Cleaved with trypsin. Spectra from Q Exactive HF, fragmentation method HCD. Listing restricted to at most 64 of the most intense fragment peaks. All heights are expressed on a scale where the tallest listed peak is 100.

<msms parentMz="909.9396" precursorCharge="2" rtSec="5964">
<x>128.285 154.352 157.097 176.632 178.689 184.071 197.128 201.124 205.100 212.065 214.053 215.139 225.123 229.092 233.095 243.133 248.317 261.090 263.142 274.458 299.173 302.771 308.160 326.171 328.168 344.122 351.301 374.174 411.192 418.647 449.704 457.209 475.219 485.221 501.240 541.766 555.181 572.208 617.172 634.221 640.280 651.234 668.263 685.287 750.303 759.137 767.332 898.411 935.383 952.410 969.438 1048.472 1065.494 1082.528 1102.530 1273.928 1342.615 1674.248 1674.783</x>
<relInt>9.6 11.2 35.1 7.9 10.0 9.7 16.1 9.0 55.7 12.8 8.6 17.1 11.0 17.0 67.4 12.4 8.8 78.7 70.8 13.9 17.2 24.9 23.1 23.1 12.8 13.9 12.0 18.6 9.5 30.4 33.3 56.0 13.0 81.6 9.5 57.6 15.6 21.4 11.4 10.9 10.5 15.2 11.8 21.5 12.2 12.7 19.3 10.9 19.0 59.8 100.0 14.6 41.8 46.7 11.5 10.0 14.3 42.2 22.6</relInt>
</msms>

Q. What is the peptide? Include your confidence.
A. NNNNDIVNAIMELTML
Certainty: very high, 99%

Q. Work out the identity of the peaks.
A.
| m/z | ion |
|---|---|
| 263.142 | y2 |
| 229.092 | b2 |
| 572.208 | b5 |
| 685.287 | b6 |
| 898.411 | b8 |
| 969.438 | b9 |
| 1082.528 | b10 |
| 1342.615 | b12 |
| 212.065 | b2-NH3 |
| 555.181 | b5-NH3 |
| 668.263 | b6-NH3 |
| 767.332 | b7-NH3 |
| 952.410 | b9-NH3 |
| 1065.494 | b10-NH3 |
| 299.173 | int NAI |
| 344.122 | int NND |
| 374.174 | int IME |